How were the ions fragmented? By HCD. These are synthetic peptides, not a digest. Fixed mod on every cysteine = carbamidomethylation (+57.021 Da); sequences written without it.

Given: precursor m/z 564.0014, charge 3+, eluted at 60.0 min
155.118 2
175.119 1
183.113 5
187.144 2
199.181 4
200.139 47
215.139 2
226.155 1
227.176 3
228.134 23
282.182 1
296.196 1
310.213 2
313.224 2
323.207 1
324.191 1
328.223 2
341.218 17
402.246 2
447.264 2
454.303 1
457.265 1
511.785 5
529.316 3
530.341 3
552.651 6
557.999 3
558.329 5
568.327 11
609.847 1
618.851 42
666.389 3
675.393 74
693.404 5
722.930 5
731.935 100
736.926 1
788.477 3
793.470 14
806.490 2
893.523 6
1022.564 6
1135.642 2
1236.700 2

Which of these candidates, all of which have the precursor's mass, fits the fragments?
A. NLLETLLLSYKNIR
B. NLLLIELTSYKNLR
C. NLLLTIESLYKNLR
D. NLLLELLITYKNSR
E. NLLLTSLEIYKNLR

Option C.

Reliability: secure
Explained peaks:
175.119	y1
187.144	int(LT-CO)
199.181	int(LL-CO)
200.139	a2
215.139	int(LT)
227.176	int(LL)
228.134	b2
310.213	int(LLT-H2O)
313.224	a3
323.207	b3-H2O
324.191	b3-NH3
328.223	int(LLT)
341.218	b3
402.246	y3
447.264	y7++
454.303	b4
457.265	int(LTIE)
511.785	y8++
530.341	y4
557.999	parent-H2O+++
558.329	parent-NH3+++
568.327	y9++
609.847	y10-H2O++
618.851	y10++
666.389	y11-H2O++
675.393	y11++
693.404	y5
722.930	y12-H2O++
731.935	y12++
788.477	y13++
806.490	y6
893.523	y7
1022.564	y8
1135.642	y9
1236.700	y10